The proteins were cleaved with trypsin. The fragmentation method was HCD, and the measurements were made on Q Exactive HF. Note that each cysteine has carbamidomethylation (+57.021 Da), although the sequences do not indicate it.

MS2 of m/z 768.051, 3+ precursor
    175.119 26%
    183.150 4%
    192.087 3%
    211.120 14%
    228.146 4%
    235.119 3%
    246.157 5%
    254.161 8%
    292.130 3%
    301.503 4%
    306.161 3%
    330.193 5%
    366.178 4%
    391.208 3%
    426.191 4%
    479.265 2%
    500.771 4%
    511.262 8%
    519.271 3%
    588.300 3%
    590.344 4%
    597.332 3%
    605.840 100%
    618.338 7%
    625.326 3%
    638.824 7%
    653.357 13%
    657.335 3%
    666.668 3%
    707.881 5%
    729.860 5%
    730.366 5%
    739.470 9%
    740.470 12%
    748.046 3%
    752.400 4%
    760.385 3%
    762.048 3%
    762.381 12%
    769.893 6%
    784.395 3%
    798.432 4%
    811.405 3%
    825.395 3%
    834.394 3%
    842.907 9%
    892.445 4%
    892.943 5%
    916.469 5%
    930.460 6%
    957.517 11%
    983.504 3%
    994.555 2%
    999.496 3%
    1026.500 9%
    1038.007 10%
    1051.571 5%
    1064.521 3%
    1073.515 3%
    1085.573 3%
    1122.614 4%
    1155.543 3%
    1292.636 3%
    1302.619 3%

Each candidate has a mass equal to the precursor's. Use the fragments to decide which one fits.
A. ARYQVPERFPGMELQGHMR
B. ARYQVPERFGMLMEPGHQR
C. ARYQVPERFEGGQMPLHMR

C, sequence ARYQVPERFEGGQMPLHMR.

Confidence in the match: confident
Fragment matches:
175.119 → y1
211.120 → b2-NH3
228.146 → b2
306.161 → y2
391.208 → b3
426.191 → y3-NH3
500.771 → b8^2
519.271 → b4
590.344 → a5
618.338 → b5
638.824 → b10^2
653.357 → y5
729.860 → y12^2
730.366 → y12^2 iso1
762.048 → prec-H2O^3
762.381 → prec-NH3^3
784.395 → y6
825.395 → b14^2
834.394 → y14-NH3^2
842.907 → y14^2
892.445 → y15^2
892.943 → y15^2 iso1
930.460 → b16^2
983.504 → b8-NH3
1026.500 → y9
1038.007 → y17^2
1064.521 → b18^2
1155.543 → y10
1302.619 → y11